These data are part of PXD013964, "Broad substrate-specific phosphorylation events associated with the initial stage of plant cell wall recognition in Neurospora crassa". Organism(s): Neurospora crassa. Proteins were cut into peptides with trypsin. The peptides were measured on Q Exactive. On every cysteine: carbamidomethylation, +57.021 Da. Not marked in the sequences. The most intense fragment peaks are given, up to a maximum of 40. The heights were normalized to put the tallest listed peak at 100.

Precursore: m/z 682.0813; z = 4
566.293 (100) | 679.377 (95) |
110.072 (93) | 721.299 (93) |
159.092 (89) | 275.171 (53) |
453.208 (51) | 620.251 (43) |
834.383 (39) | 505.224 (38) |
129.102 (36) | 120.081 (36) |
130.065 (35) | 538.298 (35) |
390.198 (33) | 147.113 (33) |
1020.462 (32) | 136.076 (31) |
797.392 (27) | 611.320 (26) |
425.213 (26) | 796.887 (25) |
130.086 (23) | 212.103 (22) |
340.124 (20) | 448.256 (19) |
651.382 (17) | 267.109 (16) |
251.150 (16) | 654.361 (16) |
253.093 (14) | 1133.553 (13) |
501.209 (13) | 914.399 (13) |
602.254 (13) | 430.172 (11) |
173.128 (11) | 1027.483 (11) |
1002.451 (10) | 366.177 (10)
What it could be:
1) ISDHLLPNTTAYHEIWLTDDDGAK: 99%
Modifications: none
Bond coverage: 12 of 23
Protein: Sulfite reductase [NADPH] subunit beta (cys-4, Q7S8U6)
Residues: 1126-1149
Organism: Neurospora crassa
Observed mass: 2724.296 Da
Residues the ladder does not order: I1-H4, P7-E14, G22-A23
Fragment matches:
ion	m/z
imm. H	110.07
y1-H2O	129.10
y1-NH3	130.09
imm. Y	136.08
y1	147.11
imm. W	159.09
a2	173.13
internal PN	212.10
internal HL	251.15
internal DH	253.09
internal HE	267.11
y3	275.17
internal SDH	340.12
internal DHL	366.18
y4	390.20
a4	425.21
internal YHE	430.17
b4	453.21
internal AYHE	501.21
y5	505.22
a5	538.30
b5	566.29
y6	620.25
a6	651.38
b6	679.38
y7	721.30
b14²⁺	796.89
b14²⁺ iso1	797.39
y8	834.38
y9-H2O	1002.45
y9	1020.46
y10	1133.55